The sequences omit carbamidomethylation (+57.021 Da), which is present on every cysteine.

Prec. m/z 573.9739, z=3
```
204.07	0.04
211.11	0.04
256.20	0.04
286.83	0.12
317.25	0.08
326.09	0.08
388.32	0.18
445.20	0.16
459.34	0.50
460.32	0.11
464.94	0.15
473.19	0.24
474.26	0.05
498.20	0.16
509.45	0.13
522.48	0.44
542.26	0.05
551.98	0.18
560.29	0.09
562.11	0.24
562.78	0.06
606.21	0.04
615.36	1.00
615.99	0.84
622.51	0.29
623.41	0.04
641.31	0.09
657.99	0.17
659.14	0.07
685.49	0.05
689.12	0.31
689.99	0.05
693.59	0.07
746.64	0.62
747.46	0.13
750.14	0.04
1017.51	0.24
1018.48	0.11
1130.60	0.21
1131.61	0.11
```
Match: EVDFSVDDKILAALGK
Match probability: 99%
Runners-up: n/a
Molecular formula: C77H126N18O26
Precursor mass error: -5.3 ppm
Explained intensity: 77%
Backbone bonds with an ion: 11 of 15
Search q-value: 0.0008
Marked peaks: 204.07: y2; 317.25: y3; 388.32: y4; 459.34: y5; 286.83: y6^2; 685.49: y7; 464.94: y9^2; 522.48: y10^2; 615.36: y12^2; 689.12: y13^2; 746.64: y14^2; 498.20: y14^3; 562.78: y11-H2O^2; 211.11: b2-H2O; 326.09: b3-H2O; 473.19: b4-H2O; 560.29: b5-H2O; 445.20: b8-H2O^2; 1017.51: b9-H2O; 509.45: b9-H2O^2; 1130.60: b10-H2O; 622.51: b11-H2O^2; 657.99: b12-H2O^2; 693.59: b13-H2O^2; 750.14: b14-H2O^2; 460.32: y5 iso1; 474.26: b4-H2O iso1; 1018.48: b9-H2O iso1; 1131.61: b10-H2O iso1

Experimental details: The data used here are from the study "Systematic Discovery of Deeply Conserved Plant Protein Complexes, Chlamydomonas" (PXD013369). Species: Chlamydomonas reinhardtii. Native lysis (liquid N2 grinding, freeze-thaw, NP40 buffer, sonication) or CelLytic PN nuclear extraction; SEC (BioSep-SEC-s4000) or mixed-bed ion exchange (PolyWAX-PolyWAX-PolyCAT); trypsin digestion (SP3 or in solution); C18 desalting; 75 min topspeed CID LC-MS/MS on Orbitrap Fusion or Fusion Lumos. The sample: run type: fraction series; strain: UTEX 2337 (cell wall-less); material: whole cells; extract: nuclear extract (CelLytic PN kit); method: size exclusion fractionation (BioSep-SEC-s4000), Orbitrap Fusion; fraction: 34. The proteins were cleaved with trypsin. Expect fragment mass errors of up to 0.5 m/z.